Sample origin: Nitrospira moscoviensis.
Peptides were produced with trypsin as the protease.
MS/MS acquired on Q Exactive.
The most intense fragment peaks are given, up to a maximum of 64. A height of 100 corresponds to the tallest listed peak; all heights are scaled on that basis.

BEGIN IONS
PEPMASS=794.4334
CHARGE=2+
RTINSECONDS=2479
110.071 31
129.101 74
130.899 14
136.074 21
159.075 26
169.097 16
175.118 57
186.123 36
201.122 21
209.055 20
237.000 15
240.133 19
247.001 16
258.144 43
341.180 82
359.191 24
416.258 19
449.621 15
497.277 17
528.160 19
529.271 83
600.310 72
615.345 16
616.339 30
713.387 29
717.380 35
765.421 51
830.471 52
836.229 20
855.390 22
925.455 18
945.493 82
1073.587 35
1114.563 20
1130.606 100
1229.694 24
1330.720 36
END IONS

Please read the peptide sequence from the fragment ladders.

Precursor m/z 794.4334 at 2+ works out to 1586.852 Da neutral mass.

Start at 19.018 (water plus a proton) and follow the y series from the C-terminus:
y1 175.118: +156.100 = R
y3 416.258: +241.140 = tentatively L/I + Q, order unknown
y5 616.339: +200.081 = tentatively A + E, or C + P, order unknown
y6 717.380: +101.041 = T
y7 830.471: +113.091 = L/I
y8 945.493: +115.022 = D
y9 1073.587: +128.094 = K
y10 1130.606: +57.019 = G
y11 1229.694: +99.088 = V
Mass difference, last y ion to MH+: 358.17 = an open gap

b series, reading in from the N-terminus, initial value a proton (1.007):
b2 159.075: +158.068 = tentatively A + S, or G + T, order unknown
b3 258.144: +99.069 = V
b4 359.191: +101.047 = T

Result: <gap 158.068>VTVGKDLT<gap 200.081><gap 241.140>R, incomplete where a mass is shown. Read L as L or I.

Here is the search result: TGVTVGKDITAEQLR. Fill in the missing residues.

TG accounts for the 158.068 gap (calc. 158.069).
AE accounts for the 200.081 gap (calc. 200.080).
QL accounts for the 241.140 gap (calc. 241.143).
Peptide mass: 1586.863 Da (calculated).

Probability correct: 99%
Marked peaks:
175.118,y1
416.258,y3
616.339,y5
717.380,y6
830.471,y7
945.493,y8
1073.587,y9
1130.606,y10
1229.694,y11
615.345,y11^2
1330.720,y12
159.075,b2
258.144,b3
359.191,b4
240.133,b3-18
341.180,b4-18
497.277,b6-18
186.123,int(GK)
201.122,int(VT)